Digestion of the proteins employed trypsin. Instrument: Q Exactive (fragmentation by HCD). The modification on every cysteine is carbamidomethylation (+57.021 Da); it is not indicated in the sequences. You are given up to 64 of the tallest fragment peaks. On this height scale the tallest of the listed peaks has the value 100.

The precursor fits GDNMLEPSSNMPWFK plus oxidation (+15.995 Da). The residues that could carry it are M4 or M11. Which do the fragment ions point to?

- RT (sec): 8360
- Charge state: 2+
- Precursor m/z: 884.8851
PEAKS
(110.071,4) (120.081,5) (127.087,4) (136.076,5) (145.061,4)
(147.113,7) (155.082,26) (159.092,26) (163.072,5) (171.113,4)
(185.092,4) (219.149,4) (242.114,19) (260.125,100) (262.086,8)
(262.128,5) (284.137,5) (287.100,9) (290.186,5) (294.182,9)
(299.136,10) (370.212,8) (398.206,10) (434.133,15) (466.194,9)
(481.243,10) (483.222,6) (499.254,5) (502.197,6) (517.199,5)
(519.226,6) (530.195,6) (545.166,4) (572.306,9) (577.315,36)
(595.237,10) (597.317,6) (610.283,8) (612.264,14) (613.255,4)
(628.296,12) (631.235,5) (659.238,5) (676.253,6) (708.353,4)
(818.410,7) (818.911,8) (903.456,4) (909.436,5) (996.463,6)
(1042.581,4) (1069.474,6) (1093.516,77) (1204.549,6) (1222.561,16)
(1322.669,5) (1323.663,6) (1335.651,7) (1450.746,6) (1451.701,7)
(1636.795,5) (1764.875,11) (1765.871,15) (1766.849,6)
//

The residue carrying it is M4: GDNM[Oxidation]LEPSSNMPWFK. For b4 at 434.133, y9 at 1093.516 and y10 at 1222.561, M4 gives a match and placement on M11 gives none.

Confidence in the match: 99%
Annotation: y9 1093.52, y4 577.32, immonium W 159.09, y10 1222.56, b4 434.13, b6-CH4SO 612.26, b3 287.10, y2 294.18, y11 1335.65, y1 147.11, b5-CH4SO 483.22, b5-NH3 530.20, y8 996.46, y10-H2O 1204.55, b6 676.25, b6-NH3 659.24, immonium F 120.08, y7 909.44, a2 145.06, y5 708.35